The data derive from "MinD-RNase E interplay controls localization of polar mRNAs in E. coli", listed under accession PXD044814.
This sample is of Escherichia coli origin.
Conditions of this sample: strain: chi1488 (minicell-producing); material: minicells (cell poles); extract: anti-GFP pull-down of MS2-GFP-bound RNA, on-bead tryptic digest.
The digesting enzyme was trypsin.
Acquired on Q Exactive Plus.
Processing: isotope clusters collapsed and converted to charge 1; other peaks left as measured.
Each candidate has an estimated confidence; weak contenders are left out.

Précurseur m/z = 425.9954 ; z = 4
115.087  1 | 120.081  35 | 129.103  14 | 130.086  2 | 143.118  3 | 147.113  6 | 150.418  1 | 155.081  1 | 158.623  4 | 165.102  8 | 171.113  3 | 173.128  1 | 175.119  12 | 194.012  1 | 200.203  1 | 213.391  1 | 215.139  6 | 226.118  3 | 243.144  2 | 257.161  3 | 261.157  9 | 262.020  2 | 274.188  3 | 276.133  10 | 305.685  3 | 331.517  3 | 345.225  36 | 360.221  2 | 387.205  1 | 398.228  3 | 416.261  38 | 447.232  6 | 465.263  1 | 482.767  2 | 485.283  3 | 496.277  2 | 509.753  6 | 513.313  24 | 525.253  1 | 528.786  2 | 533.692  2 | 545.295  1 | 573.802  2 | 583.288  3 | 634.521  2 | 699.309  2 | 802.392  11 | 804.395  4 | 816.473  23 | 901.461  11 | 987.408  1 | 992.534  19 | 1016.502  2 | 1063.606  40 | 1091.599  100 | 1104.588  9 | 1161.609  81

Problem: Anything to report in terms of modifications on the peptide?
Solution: No modifications to list.

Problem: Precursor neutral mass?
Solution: 1699.952 Da, where the mass equals 4 times (m/z − 1.00728).

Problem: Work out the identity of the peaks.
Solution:
* 175.119 = y1 +R
* 274.188 = y2 +V
* 345.225 = y3 +A
* 416.261 = y4 +A
* 513.313 = y5 +P
* 257.161 = y5++
* 305.685 = y6++ +P
* 276.133 = b2 +FQ
* 447.232 = b7++
* 992.534 = b8 +V
* 331.517 = b8+++
* 1091.599 = b9 +V
* 387.205 = b3-NH3
* 1063.606 = a9
* 143.118 = AV-CO internal
* 171.113 = AV internal
* 120.081 = F immonium

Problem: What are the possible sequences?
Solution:
* FQKEGFRVVPPAAVR (prob. 0.99)

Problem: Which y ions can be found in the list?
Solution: y1, y2, y3, y4, y5 and y6.

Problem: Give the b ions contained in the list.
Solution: b2, b7, b8 and b9.